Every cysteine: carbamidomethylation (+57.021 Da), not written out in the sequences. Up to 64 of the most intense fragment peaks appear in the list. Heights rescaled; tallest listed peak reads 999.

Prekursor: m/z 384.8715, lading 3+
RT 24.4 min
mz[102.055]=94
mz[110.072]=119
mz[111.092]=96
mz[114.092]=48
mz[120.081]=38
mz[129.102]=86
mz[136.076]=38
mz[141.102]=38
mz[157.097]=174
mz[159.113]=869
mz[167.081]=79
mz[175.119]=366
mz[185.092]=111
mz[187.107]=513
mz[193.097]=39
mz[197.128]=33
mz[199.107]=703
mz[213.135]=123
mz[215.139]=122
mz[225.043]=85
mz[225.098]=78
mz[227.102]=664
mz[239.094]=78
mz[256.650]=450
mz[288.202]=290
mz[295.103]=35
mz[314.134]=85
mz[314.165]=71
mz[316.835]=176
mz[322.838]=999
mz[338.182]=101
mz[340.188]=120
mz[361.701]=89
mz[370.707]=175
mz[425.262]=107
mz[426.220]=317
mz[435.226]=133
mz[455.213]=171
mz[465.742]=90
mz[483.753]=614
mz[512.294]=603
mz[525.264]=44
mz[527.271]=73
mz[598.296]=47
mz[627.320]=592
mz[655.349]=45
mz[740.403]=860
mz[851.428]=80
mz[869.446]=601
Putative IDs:
#1 VSPELDSHLR, 0.99
Calculated monoisotopic mass: 1151.5935 Da | Precursor error: -0.7 ppm | Explained intensity: 90% | Backbone bonds with an ion: 9 of 9 | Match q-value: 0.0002 | Taxon: Toxoplasma gondii
Fragment ions: 175.12 y(1); 288.20 y(2); 425.26 y(3); 213.14 y(3)++; 512.29 y(4); 256.65 y(4)++; 627.32 y(5); 314.17 y(5)++; 740.40 y(6); 370.71 y(6)++; 869.45 y(7); 435.23 y(7)++; 483.75 y(8)++; 322.84 y(8)+++; 527.27 y(9)++; 187.11 b(2); 361.70 y(6)-H2O++; 851.43 y(7)-H2O; 426.22 y(7)-H2O++; 159.11 a(2); 157.10 SP-CO internal; 167.08 SP-H2O internal; 185.09 SP internal; 199.11 PE-CO internal; 225.10 SH internal; 227.10 PE internal; 314.13 SPE internal; 338.18 SHL internal; 340.19 PEL internal; 455.21 PELD internal; 102.06 immonium E; 110.07 immonium H

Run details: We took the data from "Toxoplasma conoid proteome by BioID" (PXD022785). Taxon: Toxoplasma gondii RH. About 2 billion tachyzoites given 150 µM biotin for 24 h, lysed in RIPA, streptavidin magnetic bead enrichment, on-bead trypsin digestion, C18 desalting; nano-UPLC C18 30-min gradient, Q Exactive DDA top-20 HCD, positive mode. The digestion used trypsin. Measurements were performed with Q Exactive as the instrument.